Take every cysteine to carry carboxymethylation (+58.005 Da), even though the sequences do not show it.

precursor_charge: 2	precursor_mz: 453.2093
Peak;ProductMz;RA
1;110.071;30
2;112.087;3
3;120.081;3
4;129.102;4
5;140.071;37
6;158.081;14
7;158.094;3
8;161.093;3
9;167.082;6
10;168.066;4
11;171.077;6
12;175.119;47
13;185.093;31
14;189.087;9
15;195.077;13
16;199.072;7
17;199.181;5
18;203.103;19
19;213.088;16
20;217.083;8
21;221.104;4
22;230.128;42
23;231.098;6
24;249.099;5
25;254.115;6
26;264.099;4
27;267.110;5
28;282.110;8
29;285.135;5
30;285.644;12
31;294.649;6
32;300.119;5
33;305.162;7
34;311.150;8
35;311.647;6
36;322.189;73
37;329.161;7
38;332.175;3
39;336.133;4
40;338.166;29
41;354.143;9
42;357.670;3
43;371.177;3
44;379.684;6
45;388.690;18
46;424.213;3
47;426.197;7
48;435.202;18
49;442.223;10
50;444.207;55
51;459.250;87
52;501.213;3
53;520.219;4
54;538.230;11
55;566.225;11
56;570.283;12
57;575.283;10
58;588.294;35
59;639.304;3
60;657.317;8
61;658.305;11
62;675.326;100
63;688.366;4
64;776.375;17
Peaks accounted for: 175.119 (y1 +R); 322.189 (y2 +F); 459.250 (y3 +H); 588.294 (y4 +E); 294.649 (y4 2+); 675.326 (y5 +S); 338.166 (y5 2+); 776.375 (y6 +T); 388.690 (y6 2+); 231.098 (b2 +ET); 158.094 (y1-NH3); 305.162 (y2-NH3); 442.223 (y3-NH3); 570.283 (y4-H2O); 285.644 (y4-H2O 2+); 657.317 (y5-H2O); 658.305 (y5-NH3); 329.161 (y5-H2O 2+); 379.684 (y6-H2O 2+); 213.088 (b2-H2O); 300.119 (b3-H2O); 566.225 (b5-H2O); 203.103 (a2); 444.207 (prec-H2O 2+); 161.093 (int TS-CO); 171.077 (int TS-H2O); 189.087 (int TS); 199.072 (int SE-H2O); 217.083 (int SE); 249.099 (int EH-H2O); 267.110 (int EH); 285.135 (int HF); 336.133 (int SEH-H2O); 354.143 (int SEH); 501.213 (int SEHF); 110.071 (imm H); 112.087 (imm R-NH3); 120.081 (imm F)
Call: ETSEHFR, 0.99
Modifications: none | Error: +0.2 ppm | Protein: Lamina-associated polypeptide 2, isoforms beta/gamma (TMPO, P42167) | Protein's organism: Homo sapiens

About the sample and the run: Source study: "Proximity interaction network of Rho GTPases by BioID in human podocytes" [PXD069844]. The sample analysed here came from Homo sapiens. Sample conditions: material: immortalized podocytes, streptavidin pulldown; treatment: BioID bait Cdc42; genotype: wild type. Proteins were proteolysed with trypsin. Instrument of acquisition: Orbitrap Fusion.